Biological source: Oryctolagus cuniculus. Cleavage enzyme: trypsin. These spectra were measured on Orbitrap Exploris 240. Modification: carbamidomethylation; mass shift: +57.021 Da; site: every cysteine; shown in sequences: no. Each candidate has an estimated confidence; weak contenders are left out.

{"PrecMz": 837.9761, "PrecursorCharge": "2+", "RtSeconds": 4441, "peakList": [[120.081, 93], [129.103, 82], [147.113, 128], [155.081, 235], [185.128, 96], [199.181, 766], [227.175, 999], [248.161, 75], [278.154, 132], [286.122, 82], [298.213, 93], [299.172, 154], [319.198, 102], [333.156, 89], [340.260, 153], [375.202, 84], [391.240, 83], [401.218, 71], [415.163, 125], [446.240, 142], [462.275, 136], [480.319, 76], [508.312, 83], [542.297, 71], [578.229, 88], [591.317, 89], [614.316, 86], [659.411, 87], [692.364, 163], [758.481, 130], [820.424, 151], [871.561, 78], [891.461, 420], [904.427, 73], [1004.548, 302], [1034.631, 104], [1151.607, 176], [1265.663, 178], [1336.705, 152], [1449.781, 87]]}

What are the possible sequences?
LIPGMEYIVNIIATK
Confidence: very high

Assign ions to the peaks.
129.103 y1-H2O, 147.113 y1, 199.181 a2, 227.175 b2, 248.161 y2, 286.122 int(PGM), 298.213 int(IIA), 319.198 y3, 415.163 int(PGME), 578.229 int(PGMEY), 659.411 y6, 758.481 y7, 871.561 y8, 1034.631 y9
Further peaks fit a co-eluting peptide: ILLANFLAQTEALMK [z=2] - 278.154 y2, 340.260 b3, 391.240 y3, 462.275 y4, 591.317 y5, 692.364 y6, 820.424 y7, 891.461 y8, 1004.548 y9, 1151.607 y10, 1265.663 y11, 1449.781 y13